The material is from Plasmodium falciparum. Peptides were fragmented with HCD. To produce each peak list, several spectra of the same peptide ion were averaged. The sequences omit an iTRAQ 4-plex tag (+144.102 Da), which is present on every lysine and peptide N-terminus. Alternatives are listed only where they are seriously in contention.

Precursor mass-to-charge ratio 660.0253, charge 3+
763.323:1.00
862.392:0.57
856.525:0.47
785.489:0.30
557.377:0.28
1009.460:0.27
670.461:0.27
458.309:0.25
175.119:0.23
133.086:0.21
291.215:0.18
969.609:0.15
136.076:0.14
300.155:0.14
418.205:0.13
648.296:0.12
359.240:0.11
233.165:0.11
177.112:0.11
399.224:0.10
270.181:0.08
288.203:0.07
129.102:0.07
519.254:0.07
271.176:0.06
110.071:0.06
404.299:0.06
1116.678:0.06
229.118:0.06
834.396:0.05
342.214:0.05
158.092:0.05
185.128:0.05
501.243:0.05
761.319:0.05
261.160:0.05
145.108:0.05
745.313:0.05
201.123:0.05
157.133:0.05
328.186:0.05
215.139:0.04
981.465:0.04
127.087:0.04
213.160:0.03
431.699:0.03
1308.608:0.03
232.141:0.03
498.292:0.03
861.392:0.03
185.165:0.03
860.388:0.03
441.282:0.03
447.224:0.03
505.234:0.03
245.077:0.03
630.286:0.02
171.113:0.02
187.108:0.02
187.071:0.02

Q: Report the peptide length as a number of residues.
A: Residue count: 17.

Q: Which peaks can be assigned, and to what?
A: y1 175.119 | y2 288.203 | y3 359.240 | y4 458.309 | y5 557.377 | y6 670.461 | y7 785.489 | y8 856.525 | y9 969.609 | y10 1116.678 | b1 232.141 | b3 418.205 | b4 519.254 | b5 648.296 | b6 763.323 | b7 862.392 | b8 1009.460 | b11 1308.608 | y1-NH3 158.092 | y2-NH3 271.176 | y3-NH3 342.214 | y4-NH3 441.282 | b4-H2O 501.243 | b5-H2O 630.286 | b6-H2O 745.313 | a7 834.396 | a8 981.465 | int(IA-CO) 157.133 | int(VA) 171.113 | int(IA) 185.128 | int(LV-CO) 185.165 | int(GE) 187.071 | int(DL-CO) 201.123 | int(LV) 213.160 | int(DL) 229.118 | int(FI-CO) 233.165 | int(ED) 245.077 | int(FI) 261.160 | int(VVA) 270.181 | int(IAD) 300.155 | int(DLV) 328.186 | int(ADLV) 399.224 | int(FIAD) 447.224 | whole tag 145.108

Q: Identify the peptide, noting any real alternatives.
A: SGETEDVFIADLVVALR (99%)